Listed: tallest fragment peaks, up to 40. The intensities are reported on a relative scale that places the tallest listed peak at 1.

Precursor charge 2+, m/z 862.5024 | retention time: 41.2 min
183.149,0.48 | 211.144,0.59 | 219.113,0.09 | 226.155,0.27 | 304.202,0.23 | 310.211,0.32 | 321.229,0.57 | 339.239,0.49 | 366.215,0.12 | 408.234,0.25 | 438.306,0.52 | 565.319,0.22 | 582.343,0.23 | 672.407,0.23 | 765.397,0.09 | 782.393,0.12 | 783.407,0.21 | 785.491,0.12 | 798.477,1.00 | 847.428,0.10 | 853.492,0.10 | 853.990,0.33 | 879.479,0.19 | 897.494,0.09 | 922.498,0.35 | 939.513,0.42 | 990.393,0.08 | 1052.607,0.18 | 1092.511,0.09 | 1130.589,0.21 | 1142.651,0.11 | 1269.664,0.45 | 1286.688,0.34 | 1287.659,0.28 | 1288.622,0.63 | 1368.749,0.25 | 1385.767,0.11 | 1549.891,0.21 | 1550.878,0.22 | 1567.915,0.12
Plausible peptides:
- KPIVSFIGGATAPPGRR 90%
Modifications: none
Formula: C78H130N24O20
Calculated mass: 1722.9893 Da
Precursor mass error: +0.5 ppm
Share of listed intensity explained: 65%
Bonds covered: 7 of 16
Observed mass: 1722.990 Da
Marked peaks:
mz,ion
582.343,y5+
939.513,y10+
1052.607,y11+
1286.688,y13+
1385.767,y14+
226.155,b2+
339.239,b3+
438.306,b4+
672.407,b6+
785.491,b7+
1142.651,b12+
1549.891,b16+
565.319,y5-NH3+
922.498,y10-NH3+
1269.664,y13-NH3+
1368.749,y14-NH3+
321.229,b3-H2O+
853.492,precursor-H2O++
853.990,precursor-NH3++
183.149,int. PI-CO
211.144,int. PI
310.211,int. PIV
408.234,int. PPGR

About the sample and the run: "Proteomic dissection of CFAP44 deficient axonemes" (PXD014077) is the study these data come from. The analysed material came from Leishmania mexicana MHOM/GT/2001/U1103. Recorded for this sample: strain: MHOM/GT/2001/U1103 Cas9 T7; material: flagellar skeletons (axonemes) of promastigotes; genotype: parental (Cas9 T7); extract: detergent- and salt-insoluble flagellar skeleton fraction. Digested with trypsin. How were the spectra acquired? On Q Exactive, using HCD.